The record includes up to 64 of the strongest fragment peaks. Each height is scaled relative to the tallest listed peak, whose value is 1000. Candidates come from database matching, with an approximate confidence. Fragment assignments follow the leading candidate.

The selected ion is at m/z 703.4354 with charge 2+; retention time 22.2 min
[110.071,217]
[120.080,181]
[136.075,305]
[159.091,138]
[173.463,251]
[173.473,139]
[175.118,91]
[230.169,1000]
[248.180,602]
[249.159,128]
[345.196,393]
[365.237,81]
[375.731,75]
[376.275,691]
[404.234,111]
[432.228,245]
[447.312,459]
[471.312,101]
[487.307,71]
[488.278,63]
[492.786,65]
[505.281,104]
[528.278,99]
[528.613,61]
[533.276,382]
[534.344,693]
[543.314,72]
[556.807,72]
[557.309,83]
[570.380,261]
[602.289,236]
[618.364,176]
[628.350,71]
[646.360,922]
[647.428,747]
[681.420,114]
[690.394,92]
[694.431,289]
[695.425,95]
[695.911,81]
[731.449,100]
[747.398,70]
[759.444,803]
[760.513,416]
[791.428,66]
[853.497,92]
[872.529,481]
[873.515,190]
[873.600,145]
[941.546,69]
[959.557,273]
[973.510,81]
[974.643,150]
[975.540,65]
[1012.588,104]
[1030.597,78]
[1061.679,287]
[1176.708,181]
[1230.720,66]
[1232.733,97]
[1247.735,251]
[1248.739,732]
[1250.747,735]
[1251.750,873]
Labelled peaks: 230.169 whole tag, 345.196 b1, 376.275 y1, 404.234 a2, 432.228 b2, 447.312 y2, 505.281 a3, 533.276 b3, 534.344 y3, 618.364 a4, 628.350 b4-18, 646.360 b4, 647.428 y4, 694.431 precursor-18^2, 731.449 a5, 759.444 b5, 760.513 y5, 872.529 b6, 873.600 y6, 941.546 b7-18, 959.557 b7, 974.643 y7, 1012.588 b8-18, 1030.597 b8, 1061.679 y8
Suggested sequence: [+229.1629]-DSTLILSAK[+229.1629] (near certain, 99%)
Calculated monoisotopic mass: 1404.8594 Da
Mass error: -2.2 ppm
Intensity explained: 56%
Protein's organism: Chaetomium thermophilum
Residues the ladder does not order: none

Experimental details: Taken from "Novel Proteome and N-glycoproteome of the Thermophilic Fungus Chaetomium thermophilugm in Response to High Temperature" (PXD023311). The sample was obtained from Thermochaetoides thermophila. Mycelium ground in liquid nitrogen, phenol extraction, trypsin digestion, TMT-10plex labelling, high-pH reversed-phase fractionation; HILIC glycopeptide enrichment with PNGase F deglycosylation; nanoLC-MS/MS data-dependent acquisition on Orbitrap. Sample conditions: strain: CGMCC 3.17990; material: mycelium; medium: CCM medium; time: 3 days growth; temperature: 30, 50 and 55 °C mixed in one TMT set; fraction: 9. The digest was prepared with trypsin. The instrument in this experiment was Q Exactive Plus; ions were fragmented by HCD.